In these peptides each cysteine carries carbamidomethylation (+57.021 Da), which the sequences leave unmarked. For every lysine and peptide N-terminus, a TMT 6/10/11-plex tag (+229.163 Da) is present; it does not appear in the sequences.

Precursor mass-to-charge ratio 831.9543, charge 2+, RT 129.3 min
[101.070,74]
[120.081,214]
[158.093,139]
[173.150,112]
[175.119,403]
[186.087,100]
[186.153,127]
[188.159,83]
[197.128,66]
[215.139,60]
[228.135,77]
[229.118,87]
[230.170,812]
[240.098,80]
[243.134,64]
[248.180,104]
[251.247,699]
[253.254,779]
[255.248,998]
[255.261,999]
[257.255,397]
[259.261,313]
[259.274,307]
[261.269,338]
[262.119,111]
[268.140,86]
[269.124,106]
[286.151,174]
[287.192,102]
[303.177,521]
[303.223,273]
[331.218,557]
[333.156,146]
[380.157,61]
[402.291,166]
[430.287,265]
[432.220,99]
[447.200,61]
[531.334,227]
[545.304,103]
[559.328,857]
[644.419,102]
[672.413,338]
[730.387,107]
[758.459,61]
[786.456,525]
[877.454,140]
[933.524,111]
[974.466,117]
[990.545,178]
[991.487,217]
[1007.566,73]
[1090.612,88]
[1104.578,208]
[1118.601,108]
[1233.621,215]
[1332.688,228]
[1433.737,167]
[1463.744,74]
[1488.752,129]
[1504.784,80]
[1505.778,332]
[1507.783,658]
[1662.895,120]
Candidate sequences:
1. TVEINFGQLEQR, probability 99%
PTMs: only the fixed ones | Monoisotopic mass: 1661.8940 Da | Precursor mass error: +0.0 ppm | Bond coverage: 11 of 11 | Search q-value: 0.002 | Species: Mytilus galloprovincialis | Precursor neutral mass: 1661.894 Da | Peptide ends: one end was not made by the enzyme | Stretches of unproven order: none
Ions assigned: imm(Q) 101.070, imm(F) 120.081, y1-NH3 158.093, y1 175.119, int(GQ) 186.087, int(EI-CO) 215.139, int(IN) 228.135, int(VE) 229.118, tag ion 230.170, int(EI) 243.134, int(NF) 262.119, y2-NH3 286.151, y2 303.177, a1 303.223, b1 331.218, int(FGQ) 333.156, a2 402.291, b2 430.287, y3 432.220, int(NFGQ) 447.200, a3 531.334, y4 545.304, b3 559.328, a4 644.419, b4 672.413, y6 730.387, a5 758.459, b5 786.456, y7 877.454, b6 933.524, y8-NH3 974.466, b7 990.545, y8 991.487, a8 1090.612, y9 1104.578, b8 1118.601, y10 1233.621, y11 1332.688, parent 1662.895

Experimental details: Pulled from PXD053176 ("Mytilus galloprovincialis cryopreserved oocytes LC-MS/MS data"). Material from Mytilus galloprovincialis was analysed. The sample: material: oocytes; multiplexed conditions: seawater control, DMSO 1.5 M, ethylene glycol 1.5 M, each cryoprotectant with flash freezing or monitored slow freezing; fraction: 5. Protein cleavage by trypsin. MS used: LTQ Orbitrap Elite.